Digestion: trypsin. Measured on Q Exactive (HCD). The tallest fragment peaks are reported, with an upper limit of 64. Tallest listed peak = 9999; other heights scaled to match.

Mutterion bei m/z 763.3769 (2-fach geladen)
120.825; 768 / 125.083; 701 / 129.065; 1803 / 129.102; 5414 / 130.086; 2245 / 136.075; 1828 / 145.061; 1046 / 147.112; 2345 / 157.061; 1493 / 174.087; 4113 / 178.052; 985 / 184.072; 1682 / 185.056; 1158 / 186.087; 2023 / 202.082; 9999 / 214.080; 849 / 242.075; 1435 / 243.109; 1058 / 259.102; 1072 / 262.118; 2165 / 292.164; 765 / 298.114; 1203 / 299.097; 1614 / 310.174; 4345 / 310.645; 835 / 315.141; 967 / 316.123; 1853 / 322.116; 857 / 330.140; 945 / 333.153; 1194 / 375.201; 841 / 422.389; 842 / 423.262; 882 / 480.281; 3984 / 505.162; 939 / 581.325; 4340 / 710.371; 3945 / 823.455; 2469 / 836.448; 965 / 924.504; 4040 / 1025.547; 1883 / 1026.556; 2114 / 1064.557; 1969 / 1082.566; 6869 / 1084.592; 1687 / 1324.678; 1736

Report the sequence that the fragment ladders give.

The precursor ion (m/z 763.3769, charge 2+) has a neutral mass of 1524.739 Da.

Take water plus a proton (19.018) as the start and read the y series from the C-terminus:
y1 147.112: +128.094 = K
y2 310.174: +163.062 = Y
y3 423.262: +113.088 = L/I
y4 480.281: +57.019 = G
y5 581.325: +101.044 = T
y6 710.371: +129.046 = E
y7 823.455: +113.084 = L/I
y8 924.504: +101.049 = T
y9 1025.547: +101.043 = T
y10 1082.566: +57.019 = G
y ion 1324.678: +242.112 = a gap consistent with E + L/I, or N + Q
The gap from the last y ion to the whole peptide (MH+) is 201.07, which corresponds to a gap consistent with N + S

Reading the b ions from the N-terminus, with a proton (1.007) as the start:
b2 202.082: +201.075 = a gap consistent with N + S
b3 259.102: +57.020 = G
b4 316.123: +57.021 = G

Between the cleavages of b 316.123 and y 1082.566, by the precursor mass: 128.06 = Q

What the steps support is <gap 201.075>GGQGTTLETGLYK; they leave the rest open. I and L are not distinguished.

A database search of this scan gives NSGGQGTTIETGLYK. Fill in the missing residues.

201.075: NS, 201.075 by calculation
Its calculated mass is 1524.742 Da, and the precursor gives 1524.739.

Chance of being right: 99%
Peak annotations: 147.112 (y1 +K) | 310.174 (y2 +Y) | 423.262 (y3 +L) | 480.281 (y4 +G) | 581.325 (y5 +T) | 710.371 (y6 +E) | 823.455 (y7 +I) | 924.504 (y8 +T) | 1025.547 (y9 +T) | 1082.566 (y10 +G) | 1324.678 (y13 +GGQ) | 202.082 (b2 +NS) | 259.102 (b3 +G) | 316.123 (b4 +G) | 129.102 (y1-H2O) | 130.086 (y1-NH3) | 292.164 (y2-H2O) | 1064.557 (y10-H2O) | 184.072 (b2-H2O) | 185.056 (b2-NH3) | 242.075 (b3-NH3) | 298.114 (b4-H2O) | 299.097 (b4-NH3) | 174.087 (a2) | 145.061 (SG internal) | 186.087 (GQ internal) | 243.109 (GGQ internal) | 330.140 (SGGQ internal) | 136.075 (Imm-Y) | 1026.556 (y9 iso1)